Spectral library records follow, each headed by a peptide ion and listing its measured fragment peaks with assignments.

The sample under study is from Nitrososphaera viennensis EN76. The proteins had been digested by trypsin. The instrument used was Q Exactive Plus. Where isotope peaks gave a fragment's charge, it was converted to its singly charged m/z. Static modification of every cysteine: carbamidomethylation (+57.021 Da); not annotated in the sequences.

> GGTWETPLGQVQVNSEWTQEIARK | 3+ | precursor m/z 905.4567
picco 187.09: 2 | picco 211.14: 2 "PL internal"
picco 216.10: 4 "b3" | picco 228.13: 2 "QV internal"
picco 242.13: 2 | picco 260.14: 3 "TW-CO internal"
picco 268.17: 2 "PLG internal" | picco 285.16: 2 "GQV internal"
picco 288.13: 5 "TW internal" | picco 299.10: 3
picco 303.21: 3 "y2" | picco 316.13: 7 "WE internal"
picco 327.13: 3 | picco 356.17: 10
picco 374.18: 7 "a4" | picco 374.25: 5 "y3"
picco 384.17: 9 "b4-H2O" | picco 396.22: 10 "PLGQ internal"
picco 402.18: 2 "b4" | picco 410.17: 2
picco 417.18: 4 "TWE internal" | picco 428.18: 2
picco 468.19: 2 | picco 485.21: 5
picco 487.33: 4 "y4" | picco 495.29: 6 "PLGQV internal"
picco 497.27: 2 | picco 503.23: 3 "a5"
picco 513.21: 9 "b5-H2O" | picco 531.22: 2 "b5"
picco 570.24: 2 | picco 586.26: 3
picco 596.25: 5 | picco 614.26: 13 "b6-H2O"
picco 616.38: 3 "y5" | picco 623.35: 4 "PLGQVQ internal"
picco 632.27: 4 "b6" | picco 722.42: 3
picco 724.40: 2 | picco 744.43: 4 "y6"
picco 844.44: 3 "y14++" | picco 845.48: 8 "y7"
picco 1001.00: 2 | picco 1031.56: 9 "y8"
picco 1084.07: 2 "y19-NH3++" | picco 1115.07: 3
picco 1160.60: 4 "y9" | picco 1247.63: 8 "y10"
picco 1344.66: 2 "y11-NH3" | picco 1361.68: 25 "y11"
picco 1460.75: 13 "y12" | picco 1588.80: 25 "y13"
picco 1687.88: 9 "y14" | picco 1757.87: 2
picco 1872.96: 19 "y16" | picco 1955.01: 2
picco 1986.04: 4 "y17" | picco 2066.07: 13 "y18-NH3"
picco 2083.09: 100 "y18" | picco 2099.07: 3
picco 2167.11: 2 "y19-NH3" | picco 2184.14: 44 "y19"
picco 2295.17: 6 "y20-H2O" | picco 2313.19: 14 "y20"
Est. probability: 99%

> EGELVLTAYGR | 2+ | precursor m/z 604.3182
picco 86.10: 74 "Imm-L/I" | picco 87.66: 5
picco 102.06: 8 "a1" | picco 129.10: 23
picco 143.12: 12 | picco 223.77: 5
picco 250.65: 5 | picco 272.80: 5
picco 298.10: 10 "b3-H2O" | picco 300.15: 7 "GEL internal"
picco 316.11: 33 "b3" | picco 365.18: 5
picco 383.19: 5 | picco 395.20: 7 "y3"
picco 422.56: 5 | picco 466.24: 9 "y4"
picco 567.29: 30 "y5" | picco 680.38: 100 "y6"
picco 779.44: 50 "y7" | picco 892.52: 6 "y8"
picco 902.44: 6
Est. probability: 99%